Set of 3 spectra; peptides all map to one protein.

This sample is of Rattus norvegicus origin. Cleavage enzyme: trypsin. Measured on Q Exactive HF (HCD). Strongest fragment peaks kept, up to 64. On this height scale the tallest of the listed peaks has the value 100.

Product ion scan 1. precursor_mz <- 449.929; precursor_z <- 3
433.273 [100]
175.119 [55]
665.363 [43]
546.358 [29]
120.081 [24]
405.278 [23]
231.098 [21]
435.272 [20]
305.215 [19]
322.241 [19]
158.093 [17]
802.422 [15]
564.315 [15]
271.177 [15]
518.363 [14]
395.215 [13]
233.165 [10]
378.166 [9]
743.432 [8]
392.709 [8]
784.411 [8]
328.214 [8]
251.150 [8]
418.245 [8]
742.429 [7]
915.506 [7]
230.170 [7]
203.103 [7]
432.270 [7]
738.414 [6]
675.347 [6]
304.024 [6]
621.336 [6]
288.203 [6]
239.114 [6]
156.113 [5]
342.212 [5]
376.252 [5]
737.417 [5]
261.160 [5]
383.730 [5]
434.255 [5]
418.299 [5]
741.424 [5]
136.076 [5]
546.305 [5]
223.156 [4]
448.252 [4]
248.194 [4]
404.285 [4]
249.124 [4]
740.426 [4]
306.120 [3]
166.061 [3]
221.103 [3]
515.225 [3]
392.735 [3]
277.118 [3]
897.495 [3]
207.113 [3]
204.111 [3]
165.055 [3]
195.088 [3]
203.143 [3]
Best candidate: (tmtpro)-QLHTEFLR
Probability: 99%
Fragment annotation: immonium F = 120.081; y1-NH3 = 158.093; y1 = 175.119; internal TE-CO = 203.103; internal HT-H2O = 221.103; internal LH-CO = 223.156; internal TE = 231.098; internal FL-CO = 233.165; internal HT = 239.114; internal EF-CO = 249.124; internal LH = 251.150; internal FL = 261.160; y2-NH3 = 271.177; internal EF = 277.118; y2 = 288.203; tag ion = 305.215; b3++ = 342.212; internal TEF = 378.166; b4-H2O++ = 383.730; y6-H2O++ = 392.709; b4++ = 392.735; a1 = 405.278; y3-NH3 = 418.245; b1 = 433.273; y3 = 435.272; b5-H2O++ = 448.252; internal HTEF = 515.225; a2 = 518.363; y4-H2O = 546.305; b2 = 546.358; y4 = 564.315; y5 = 665.363; y6-H2O = 784.411; y6 = 802.422; y7-H2O = 897.495; y7 = 915.506

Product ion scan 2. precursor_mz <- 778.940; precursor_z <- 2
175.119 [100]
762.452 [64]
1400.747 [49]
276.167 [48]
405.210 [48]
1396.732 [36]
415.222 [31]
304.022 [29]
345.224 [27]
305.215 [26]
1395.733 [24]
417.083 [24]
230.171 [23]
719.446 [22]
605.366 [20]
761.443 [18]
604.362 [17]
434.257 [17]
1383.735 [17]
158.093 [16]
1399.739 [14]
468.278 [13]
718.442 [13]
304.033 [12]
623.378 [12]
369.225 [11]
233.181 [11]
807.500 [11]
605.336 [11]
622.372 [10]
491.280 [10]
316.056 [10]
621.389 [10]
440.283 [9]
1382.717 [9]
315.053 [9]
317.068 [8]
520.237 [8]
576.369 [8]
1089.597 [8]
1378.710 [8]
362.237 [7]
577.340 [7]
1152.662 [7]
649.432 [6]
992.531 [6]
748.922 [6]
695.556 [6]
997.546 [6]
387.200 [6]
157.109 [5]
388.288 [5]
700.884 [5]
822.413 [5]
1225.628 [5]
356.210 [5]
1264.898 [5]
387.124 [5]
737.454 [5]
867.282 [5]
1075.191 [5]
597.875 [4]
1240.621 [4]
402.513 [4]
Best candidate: (tmtpro)-YHK(tmtpro)DETR
Probability: 99%
Fragment annotation: y1-H2O = 157.109; y1-NH3 = 158.093; y1 = 175.119; y2 = 276.167; tag ion = 305.215; y3-H2O = 387.200; y3 = 405.210; a1 = 440.283; b1 = 468.278; y4 = 520.237; a2 = 577.340; b2 = 605.336; y6 = 1089.597; b4 = 1152.662

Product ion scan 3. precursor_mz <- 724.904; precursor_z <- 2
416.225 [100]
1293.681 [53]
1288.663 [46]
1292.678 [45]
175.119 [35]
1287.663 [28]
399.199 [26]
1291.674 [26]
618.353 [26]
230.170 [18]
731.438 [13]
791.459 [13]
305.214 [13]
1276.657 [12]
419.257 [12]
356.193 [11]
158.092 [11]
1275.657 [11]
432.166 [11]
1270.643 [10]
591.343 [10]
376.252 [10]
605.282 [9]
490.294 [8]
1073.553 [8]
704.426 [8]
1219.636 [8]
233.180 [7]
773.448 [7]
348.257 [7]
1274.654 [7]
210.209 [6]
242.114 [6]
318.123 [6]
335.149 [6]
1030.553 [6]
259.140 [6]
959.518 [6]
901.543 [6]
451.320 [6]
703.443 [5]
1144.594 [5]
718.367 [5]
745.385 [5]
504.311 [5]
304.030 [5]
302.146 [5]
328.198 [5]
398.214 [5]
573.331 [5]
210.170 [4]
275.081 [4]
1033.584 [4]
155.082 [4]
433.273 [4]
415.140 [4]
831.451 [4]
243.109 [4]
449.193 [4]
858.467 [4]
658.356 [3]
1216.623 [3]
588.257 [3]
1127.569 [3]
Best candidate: (tmtpro)-AGANIIGVNC(cam)R
Probability: 99%
Fragment annotation: y1-NH3 = 158.092; y1 = 175.119; internal GAN = 243.109; tag ion = 305.214; y2-NH3 = 318.123; y2 = 335.149; a1 = 348.257; internal GANI = 356.193; b1 = 376.252; y7++ = 416.225; y3-NH3 = 432.166; b2 = 433.273; y3 = 449.193; b3 = 504.311; y5-NH3 = 588.257; y5 = 605.282; b4 = 618.353; a5 = 703.443; y6 = 718.367; b5 = 731.438; y7 = 831.451; b7 = 901.543; y10 = 1073.553

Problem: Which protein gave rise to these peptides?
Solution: S-methylmethionine--homocysteine S-methyltransferase BHMT2 (Bhmt2, Q68FT5).

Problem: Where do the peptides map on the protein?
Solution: QLHTEFLR (58-65), YHKDETR (121-127), AGANIIGVNCR (199-209).

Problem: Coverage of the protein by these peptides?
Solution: 7% of the protein: 26 of 363 residues.